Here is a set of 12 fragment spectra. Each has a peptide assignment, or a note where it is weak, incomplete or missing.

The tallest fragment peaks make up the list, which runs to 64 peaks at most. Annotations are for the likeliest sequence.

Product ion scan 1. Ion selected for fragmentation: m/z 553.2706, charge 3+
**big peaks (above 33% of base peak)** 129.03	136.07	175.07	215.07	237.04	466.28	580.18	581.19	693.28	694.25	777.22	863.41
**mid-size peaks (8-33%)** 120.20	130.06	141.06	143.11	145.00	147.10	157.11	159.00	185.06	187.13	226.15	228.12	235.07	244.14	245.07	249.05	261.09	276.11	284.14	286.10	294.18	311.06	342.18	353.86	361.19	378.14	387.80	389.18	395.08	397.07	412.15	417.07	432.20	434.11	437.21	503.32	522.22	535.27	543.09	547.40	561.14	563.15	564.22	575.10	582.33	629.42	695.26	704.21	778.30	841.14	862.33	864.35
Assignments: no ion series assigned
Rank 1: unassigned

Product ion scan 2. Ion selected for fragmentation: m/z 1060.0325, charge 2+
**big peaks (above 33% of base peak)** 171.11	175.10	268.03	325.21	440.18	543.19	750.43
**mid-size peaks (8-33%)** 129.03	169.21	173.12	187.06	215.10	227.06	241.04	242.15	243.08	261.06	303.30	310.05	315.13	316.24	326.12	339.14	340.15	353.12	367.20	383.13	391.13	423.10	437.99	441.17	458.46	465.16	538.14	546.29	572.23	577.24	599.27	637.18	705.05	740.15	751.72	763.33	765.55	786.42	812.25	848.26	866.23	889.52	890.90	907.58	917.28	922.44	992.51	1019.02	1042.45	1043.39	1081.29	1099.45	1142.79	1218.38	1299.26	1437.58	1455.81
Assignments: 440.18 -> y4; 171.11 -> b2; 325.21 -> b4-H3PO4; 543.19 -> y5; 242.15 -> b3; 187.06 -> y2-NH3; 129.03 -> y1-H2O; 1455.81 -> y15; 441.17 -> y4 M+1; 922.44 -> b10-H3PO4; 1099.45 -> y11; 992.51 -> a10; 303.30 -> y3; 423.10 -> b4
Rank 1: AVAT[Phospho]LQGEGLSVTGIVCHVGK
Estimated probability: 95%
Molecular formula: C88H152N25O31PS
Calculated mass: 2118.0544 Da
Error: -1.9 ppm
Bonds covered: 8 of 20
From protein: Dehydrogenase/reductase SDR family member 4 (Dhrs4, Q99LB2)
Position in protein: 73-93
Residues whose order the peaks leave open: A1-V2, L5-Q6, G7-L10, S11-V16, V19-K21

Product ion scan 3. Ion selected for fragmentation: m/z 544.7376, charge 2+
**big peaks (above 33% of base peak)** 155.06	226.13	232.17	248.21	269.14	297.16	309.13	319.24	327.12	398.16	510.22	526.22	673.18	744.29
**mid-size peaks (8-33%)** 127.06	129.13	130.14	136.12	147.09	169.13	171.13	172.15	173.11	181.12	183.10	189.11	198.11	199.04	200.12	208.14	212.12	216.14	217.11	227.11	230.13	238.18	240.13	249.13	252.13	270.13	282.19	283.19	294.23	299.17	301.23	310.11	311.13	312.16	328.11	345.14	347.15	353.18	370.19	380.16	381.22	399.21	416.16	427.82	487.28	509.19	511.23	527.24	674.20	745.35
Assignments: no ion series assigned
Rank 1: no confident match

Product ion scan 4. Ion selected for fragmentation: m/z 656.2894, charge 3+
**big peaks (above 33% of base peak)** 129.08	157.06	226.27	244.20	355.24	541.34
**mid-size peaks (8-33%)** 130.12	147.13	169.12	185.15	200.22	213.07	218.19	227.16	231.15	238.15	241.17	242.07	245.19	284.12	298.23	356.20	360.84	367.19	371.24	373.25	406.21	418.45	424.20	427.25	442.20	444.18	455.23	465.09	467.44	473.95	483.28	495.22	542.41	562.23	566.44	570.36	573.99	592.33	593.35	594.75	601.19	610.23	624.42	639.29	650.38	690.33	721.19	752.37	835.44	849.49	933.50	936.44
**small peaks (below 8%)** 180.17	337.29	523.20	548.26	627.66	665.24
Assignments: 244.20 -> y2; 129.08 -> y1-H2O; 226.27 -> y2-H2O; 157.06 -> a2; 541.34 -> y5; 610.23 -> y6-H3PO4; 147.13 -> y1; 467.44 -> y8^2; 185.15 -> b2; 566.44 -> b11^2; 835.44 -> y8-H3PO4; 936.44 -> b10-H3PO4; 570.36 -> b6; 690.33 -> y6-H2O or y12-H2O^2; 442.20 -> b5; 639.29 -> b7-H3PO4; 371.24 -> b4; 542.41 -> y5 M+1; 242.07 -> b3; 933.50 -> y8; 424.20 -> b5-H2O; 427.25 -> y4-NH3; 373.25 -> y3; 444.18 -> y4 or b9-H2O^2; 627.66 -> y17^3; 665.24 -> b13-H3PO4^2
Rank 1: SPGEAKS[Phospho]PAEPKS[Phospho]PAEPK
Estimated probability: 99%
Molecular formula: C78H129N21O34P2
Calculated mass: 1965.8486 Da
Error: -1.1 ppm
Bonds covered: 12 of 17
From protein: Neurofilament heavy polypeptide (Nefh, P19246)
Position in protein: 553-570
Residues whose order the peaks leave open: S7-E10, K12-S13, P14-A15

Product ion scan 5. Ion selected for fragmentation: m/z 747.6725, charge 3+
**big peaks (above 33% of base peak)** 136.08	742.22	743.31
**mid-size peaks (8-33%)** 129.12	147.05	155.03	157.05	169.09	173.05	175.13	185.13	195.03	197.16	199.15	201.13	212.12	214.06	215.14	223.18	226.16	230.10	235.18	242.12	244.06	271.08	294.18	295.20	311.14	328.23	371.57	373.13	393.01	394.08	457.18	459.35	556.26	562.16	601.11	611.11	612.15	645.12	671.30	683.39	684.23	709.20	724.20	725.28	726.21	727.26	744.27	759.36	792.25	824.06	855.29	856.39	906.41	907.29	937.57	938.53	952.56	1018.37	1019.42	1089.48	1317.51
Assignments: 742.22 -> y7; 136.08 -> imm(Y); 743.31 -> y7 M+1; 1018.37 -> y9; 855.29 -> y8; 371.57 -> y7^2; 645.12 -> y6; 1317.51 -> y12; 147.05 -> y1; 214.06 -> b3-H3PO4; 727.26 -> b8-H3PO4; 1089.48 -> y10; 612.15 -> b12^2; 271.08 -> b4-H3PO4; 724.20 -> y7-H2O; 394.08 -> y4; 856.39 -> y8 M+1
Rank 1: GSS[Phospho]GPPVYVDLAYIPNHCSGK
Estimated probability: 60%
Alternative assignments: GS[Phospho]SGPPVYVDLAYIPNHCSGK (35%)
From protein: Microtubule-associated protein 1A (Map1a, Q9QYR6)
Position in protein: 2658-2678

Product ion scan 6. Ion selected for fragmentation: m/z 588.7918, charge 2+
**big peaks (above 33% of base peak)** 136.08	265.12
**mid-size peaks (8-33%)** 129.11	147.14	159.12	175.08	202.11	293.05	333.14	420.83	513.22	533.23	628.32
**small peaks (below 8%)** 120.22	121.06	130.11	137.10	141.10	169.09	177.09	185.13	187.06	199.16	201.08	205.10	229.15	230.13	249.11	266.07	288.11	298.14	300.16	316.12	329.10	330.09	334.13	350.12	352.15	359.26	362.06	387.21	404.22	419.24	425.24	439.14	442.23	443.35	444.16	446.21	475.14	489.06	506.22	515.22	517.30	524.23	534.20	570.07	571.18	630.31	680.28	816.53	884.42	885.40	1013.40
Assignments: 265.12 -> a2; 333.14 -> y2; 159.12 -> imm(W); 533.23 -> y4; 147.14 -> y1; 129.11 -> y1-H2O; 293.05 -> b2; 884.42 -> y7; 680.28 -> y5; 316.12 -> y2-NH3; 515.22 -> y4-H2O; 350.12 -> b3; 446.21 -> y3
Rank 1: YEGFFSLWK
Estimated probability: 90%
Molecular formula: C60H77N11O14
Calculated mass: 1175.5651 Da
Error: +3.3 ppm
Bonds covered: 7 of 8
Residues whose order the peaks leave open: Y1-E2

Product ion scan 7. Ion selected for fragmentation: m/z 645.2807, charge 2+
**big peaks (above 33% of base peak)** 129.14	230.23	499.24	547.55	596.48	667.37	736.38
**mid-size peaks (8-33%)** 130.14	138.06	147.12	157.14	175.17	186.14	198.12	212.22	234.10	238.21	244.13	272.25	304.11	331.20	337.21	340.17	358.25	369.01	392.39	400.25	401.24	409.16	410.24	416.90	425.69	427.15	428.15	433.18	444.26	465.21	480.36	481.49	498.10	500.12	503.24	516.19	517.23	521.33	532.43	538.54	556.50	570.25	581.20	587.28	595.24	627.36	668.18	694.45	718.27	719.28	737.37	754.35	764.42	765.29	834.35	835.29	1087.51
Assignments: 129.14 -> b2; 667.37 -> y7-H3PO4; 596.48 -> prec-H3PO4^2; 499.24 -> y5-H3PO4; 230.23 -> b3; 331.20 -> y3; 212.22 -> b3-H2O; 340.17 -> b4-H2O; 427.15 -> b5-H3PO4; 400.25 -> y4-H3PO4; 147.12 -> y1; 234.10 -> y2; 834.35 -> y8-H3PO4; 498.10 -> y4; 694.45 -> b8-H3PO4; 765.29 -> y7; 358.25 -> b4; 500.12 -> y5-H3PO4 M+1; 835.29 -> y8-H3PO4 M+1; 428.15 -> b5-H3PO4 M+1; 570.25 -> y6-H3PO4; 595.24 -> b7-H3PO4
Rank 1: AGTKS[Phospho]PAVS[Phospho]PSK
Estimated probability: 95%
Molecular formula: C48H86N14O23P2
Calculated mass: 1288.5465 Da
Error: +0.2 ppm
Bonds covered: 8 of 11
From protein: Beta-adducin (Add2, Q9QYB8)
Position in protein: 610-621
Residues whose order the peaks leave open: A1-G2, P6-V8

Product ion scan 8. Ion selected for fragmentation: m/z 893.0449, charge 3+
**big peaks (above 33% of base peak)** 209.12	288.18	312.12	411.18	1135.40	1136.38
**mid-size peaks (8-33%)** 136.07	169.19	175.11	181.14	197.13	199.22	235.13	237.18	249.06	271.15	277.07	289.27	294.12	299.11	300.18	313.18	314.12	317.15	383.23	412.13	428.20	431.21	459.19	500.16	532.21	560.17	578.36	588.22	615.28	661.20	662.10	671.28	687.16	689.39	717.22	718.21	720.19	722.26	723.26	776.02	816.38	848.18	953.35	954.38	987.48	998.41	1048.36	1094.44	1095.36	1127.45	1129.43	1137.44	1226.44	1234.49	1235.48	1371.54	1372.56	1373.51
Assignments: 288.18 -> y2; 209.12 -> b2; 312.12 -> b3; 411.18 -> b4; 175.11 -> y1; 181.14 -> a2; 722.26 -> b7; 661.20 -> y5; 723.26 -> b7 M+1; 1048.36 -> y9; 271.15 -> y2-NH3; 294.12 -> b3-H2O; 532.21 -> y4; 662.10 -> y5 M+1; 998.41 -> b9; 1127.45 -> b10; 412.13 -> b4 M+1; 776.02 -> y13^2
Rank 1: HACVPVDFEEVHVS[Phospho]SNADEEDIR
Estimated probability: 90%
Alternative assignments: HACVPVDFEEVHVSS[Phospho]NADEEDIR (10%)
Molecular formula: C109H166N31O44PS
Calculated mass: 2676.1163 Da
Error: -1.3 ppm
Bonds covered: 11 of 22
From protein: Isocitrate dehydrogenase [NAD] subunit gamma 1, mitochondrial (Idh3g, P70404)
Position in protein: 79-101
Residues whose order the peaks leave open: H1-A2, P5-D7, F8-E9, V11-S14, S15-D18, E20-D21

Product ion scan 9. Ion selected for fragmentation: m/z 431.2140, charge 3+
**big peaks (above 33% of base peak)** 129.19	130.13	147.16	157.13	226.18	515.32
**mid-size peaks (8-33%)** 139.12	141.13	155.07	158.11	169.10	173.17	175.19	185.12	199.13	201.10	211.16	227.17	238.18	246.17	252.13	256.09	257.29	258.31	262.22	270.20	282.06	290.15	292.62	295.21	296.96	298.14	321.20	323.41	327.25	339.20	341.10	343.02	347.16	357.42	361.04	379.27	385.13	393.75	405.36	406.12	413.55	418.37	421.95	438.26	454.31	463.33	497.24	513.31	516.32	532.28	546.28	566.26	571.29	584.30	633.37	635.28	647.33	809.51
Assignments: 129.19 -> y1-H2O; 147.16 -> y1; 515.32 -> y5; 157.13 -> a2; 584.30 -> y6-H3PO4; 185.12 -> b2; 347.16 -> y3; 246.17 -> y2; 516.32 -> y5 M+1; 385.13 -> b4; 418.37 -> y4; 256.09 -> b3; 809.51 -> y8-H3PO4
Rank 1: SPAEPKS[Phospho]PATVK
Estimated probability: 99%
Molecular formula: C53H91N14O21P
Calculated mass: 1290.6221 Da
Error: -1.5 ppm
Bonds covered: 8 of 11
From protein: Neurofilament heavy polypeptide (Nefh, P19246)
Position in protein: 577-588
Residues whose order the peaks leave open: S1-P2, P5-S7

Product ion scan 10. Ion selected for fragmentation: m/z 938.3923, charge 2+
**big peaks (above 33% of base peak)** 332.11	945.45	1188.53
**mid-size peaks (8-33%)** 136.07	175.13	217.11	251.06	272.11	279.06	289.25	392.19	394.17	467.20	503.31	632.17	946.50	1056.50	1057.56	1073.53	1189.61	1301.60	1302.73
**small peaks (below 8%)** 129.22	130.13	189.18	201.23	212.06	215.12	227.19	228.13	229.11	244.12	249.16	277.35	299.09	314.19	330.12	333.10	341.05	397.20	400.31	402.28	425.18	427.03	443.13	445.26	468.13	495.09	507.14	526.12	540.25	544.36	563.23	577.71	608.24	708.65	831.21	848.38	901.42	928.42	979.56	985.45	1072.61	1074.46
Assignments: 945.45 -> y8; 332.11 -> b3; 1188.53 -> y10; 946.50 -> y8 M+1; 1056.50 -> y9-NH3; 1073.53 -> y9; 503.31 -> y4; 217.11 -> b2; 1189.61 -> y10 M+1; 175.13 -> y1; 1301.60 -> y11; 632.17 -> y5; 272.11 -> y2-NH3; 1302.73 -> y11 M+1; 289.25 -> y2; 1057.56 -> y9-NH3 M+1; 848.38 -> y7; 1074.46 -> y9 M+1; 314.19 -> b3-H2O; 928.42 -> y8-NH3; 402.28 -> y3; 189.18 -> a2
Rank 1: TDDY[Phospho]LDQPCLETINR
Estimated probability: 95%
Molecular formula: C75H119N20O32PS
Calculated mass: 1874.7758 Da
Error: -3.0 ppm
Bonds covered: 12 of 14
From protein: Rab GDP dissociation inhibitor alpha (Gdi1, P50396)
Position in protein: 194-208
Residues whose order the peaks leave open: T1-D2, C9-L10

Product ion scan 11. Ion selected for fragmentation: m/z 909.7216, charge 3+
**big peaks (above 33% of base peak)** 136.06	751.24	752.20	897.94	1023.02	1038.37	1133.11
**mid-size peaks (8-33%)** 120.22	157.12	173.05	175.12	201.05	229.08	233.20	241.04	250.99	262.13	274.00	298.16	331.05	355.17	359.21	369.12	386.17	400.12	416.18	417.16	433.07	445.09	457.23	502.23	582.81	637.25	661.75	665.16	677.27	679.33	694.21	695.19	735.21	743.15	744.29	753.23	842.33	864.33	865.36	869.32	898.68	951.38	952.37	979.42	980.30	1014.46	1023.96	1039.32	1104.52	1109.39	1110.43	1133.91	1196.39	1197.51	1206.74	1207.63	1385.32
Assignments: no ion series assigned
Rank 1: unidentified

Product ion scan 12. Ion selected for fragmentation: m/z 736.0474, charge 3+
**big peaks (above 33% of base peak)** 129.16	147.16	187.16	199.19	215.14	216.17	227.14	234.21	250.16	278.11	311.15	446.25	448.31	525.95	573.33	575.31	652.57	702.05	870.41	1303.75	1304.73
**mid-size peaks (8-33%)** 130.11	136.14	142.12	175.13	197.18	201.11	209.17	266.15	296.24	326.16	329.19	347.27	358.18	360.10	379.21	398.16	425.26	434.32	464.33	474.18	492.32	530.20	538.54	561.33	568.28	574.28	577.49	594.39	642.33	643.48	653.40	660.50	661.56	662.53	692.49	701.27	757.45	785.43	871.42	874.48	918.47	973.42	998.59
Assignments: 573.33 -> y5; 652.57 -> y12-H3PO4^2 or y11^2; 187.16 -> a2; 311.15 -> b3-H2O; 215.14 -> b2; 870.41 -> y8-H3PO4; 175.13 -> y1; 136.14 -> imm(Y); 329.19 -> b3; 642.33 -> y6-H3PO4; 197.18 -> b2-H2O; 568.28 -> y10-H3PO4^2; 871.42 -> y8-H3PO4 M+1; 973.42 -> b9 or b17^2; 492.32 -> b4; 574.28 -> y5 M+1; 874.48 -> a8; 358.18 -> y3-NH3; 692.49 -> y12-H2O^2 or y18-H2O^3; 464.33 -> a4; 757.45 -> y7-H3PO4; 701.27 -> y12^2
Rank 1: ITNYLTVPAHKLDS[Phospho]PTLSR
Estimated probability: 95%
Molecular formula: C95H157N26O32P
Calculated mass: 2205.1195 Da
Error: +0.4 ppm
Bonds covered: 6 of 18
From protein: Sodium/hydrogen exchanger 1 (Slc9a1, Q61165)
Position in protein: 684-702
Residues whose order the peaks leave open: I1-T2, L5-V7, P8-S14, P15-S18

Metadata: The biological source of the sample is Mus musculus. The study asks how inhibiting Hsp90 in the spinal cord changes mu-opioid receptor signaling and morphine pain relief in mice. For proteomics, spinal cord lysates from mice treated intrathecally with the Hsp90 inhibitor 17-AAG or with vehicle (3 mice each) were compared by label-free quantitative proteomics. Acquisition instrument: Orbitrap Fusion Lumos. Fragment tolerance: 0.5 m/z.